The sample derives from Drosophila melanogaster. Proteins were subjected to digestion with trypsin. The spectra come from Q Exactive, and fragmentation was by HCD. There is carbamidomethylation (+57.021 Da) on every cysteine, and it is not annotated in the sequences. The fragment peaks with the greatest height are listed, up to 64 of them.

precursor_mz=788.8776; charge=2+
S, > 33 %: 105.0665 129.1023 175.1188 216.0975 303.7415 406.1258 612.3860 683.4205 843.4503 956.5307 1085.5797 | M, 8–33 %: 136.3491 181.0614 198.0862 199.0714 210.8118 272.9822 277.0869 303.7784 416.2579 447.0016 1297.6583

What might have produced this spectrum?
SQM[+15.9949]EELCAPVLQR 99%

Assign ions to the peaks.
175.1188 is y1 | 198.0862 is b2-H2O | 199.0714 is b2-NH3 | 216.0975 is b2 | 277.0869 is int. M[+15.9949]E | 406.1258 is int. M[+15.9949]EE | 416.2579 is y3 | 612.3860 is y5 | 683.4205 is y6 | 843.4503 is y7 | 956.5307 is y8 | 1085.5797 is y9 | 1297.6583 is y11-CH4SO

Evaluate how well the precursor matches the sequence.
The error is +1.4 ppm relative to the theoretical m/z of 788.8765.